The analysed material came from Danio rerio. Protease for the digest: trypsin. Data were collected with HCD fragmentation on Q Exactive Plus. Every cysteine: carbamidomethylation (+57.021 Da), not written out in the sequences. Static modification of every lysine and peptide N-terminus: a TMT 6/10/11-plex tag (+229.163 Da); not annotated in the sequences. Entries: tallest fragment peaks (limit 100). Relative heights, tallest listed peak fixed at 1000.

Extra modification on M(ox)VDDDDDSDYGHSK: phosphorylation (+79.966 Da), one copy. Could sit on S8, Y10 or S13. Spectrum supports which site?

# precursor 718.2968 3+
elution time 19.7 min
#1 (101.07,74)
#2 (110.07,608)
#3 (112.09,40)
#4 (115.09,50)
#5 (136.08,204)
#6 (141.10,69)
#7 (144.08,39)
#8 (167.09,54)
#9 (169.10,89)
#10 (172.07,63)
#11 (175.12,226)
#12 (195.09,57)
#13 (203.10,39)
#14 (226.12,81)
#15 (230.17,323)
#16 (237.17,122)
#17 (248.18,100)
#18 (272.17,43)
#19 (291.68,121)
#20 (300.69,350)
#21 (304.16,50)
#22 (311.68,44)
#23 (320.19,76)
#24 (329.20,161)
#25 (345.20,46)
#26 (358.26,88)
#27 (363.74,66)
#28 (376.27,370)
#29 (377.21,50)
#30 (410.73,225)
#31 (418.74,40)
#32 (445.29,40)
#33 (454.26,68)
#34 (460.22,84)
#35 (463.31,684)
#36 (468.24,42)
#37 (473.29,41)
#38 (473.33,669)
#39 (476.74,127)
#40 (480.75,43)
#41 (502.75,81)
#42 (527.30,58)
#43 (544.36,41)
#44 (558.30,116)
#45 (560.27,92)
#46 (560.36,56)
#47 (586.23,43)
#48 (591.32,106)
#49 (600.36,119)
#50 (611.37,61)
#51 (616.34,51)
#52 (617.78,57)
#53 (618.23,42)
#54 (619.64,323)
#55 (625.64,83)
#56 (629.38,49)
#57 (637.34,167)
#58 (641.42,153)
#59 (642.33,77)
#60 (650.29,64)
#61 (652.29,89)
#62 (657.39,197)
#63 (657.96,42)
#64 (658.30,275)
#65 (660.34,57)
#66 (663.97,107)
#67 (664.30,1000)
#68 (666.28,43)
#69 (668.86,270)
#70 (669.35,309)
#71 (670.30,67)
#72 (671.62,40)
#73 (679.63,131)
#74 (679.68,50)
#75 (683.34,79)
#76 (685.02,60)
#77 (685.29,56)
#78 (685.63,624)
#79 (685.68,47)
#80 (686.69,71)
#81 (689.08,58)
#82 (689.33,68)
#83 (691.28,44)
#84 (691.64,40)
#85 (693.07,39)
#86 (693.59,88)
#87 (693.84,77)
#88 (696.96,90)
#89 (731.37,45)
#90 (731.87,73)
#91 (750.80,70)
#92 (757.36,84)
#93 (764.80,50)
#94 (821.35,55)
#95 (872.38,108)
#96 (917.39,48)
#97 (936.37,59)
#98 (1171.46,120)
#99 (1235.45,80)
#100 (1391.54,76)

When tested against y_5++ at 410.73 and y_6++ at 468.24, the placement at S8 holds and the placement at Y10 does not. y_3++ at 300.69, y_5++ at 410.73 and y_2+ at 463.31 will fit S8 but will not fit S13. The site is S8: M(ox)VDDDDDS(ph)DYGHSK.

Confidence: 99%
Peaks accounted for: 110.07 = H immonium, 136.08 = Y immonium, 230.17 = whole tag, 291.68 = y_3-H2O++, 300.69 = y_3++, 320.19 = y_4-H2O++, 329.20 = y_4++, 358.26 = y_1-H2O+, 376.27 = y_1+, 377.21 = b_1+, 410.73 = y_5++, 445.29 = y_2-H2O+, 463.31 = y_2+, 468.24 = y_6++, 502.75 = y_7-H3PO4++, 527.30 = b_3-CH4SO+, 560.27 = y_8-H3PO4++, 600.36 = y_3+, 617.78 = y_9-H3PO4++, 642.33 = b_4-CH4SO+, 657.39 = y_4+, 685.63 = precursor-H3PO4+++, 757.36 = b_5-CH4SO+, 821.35 = b_5+, 872.38 = b_6-CH4SO+, 936.37 = b_6+, 1235.45 = b_9-H3PO4+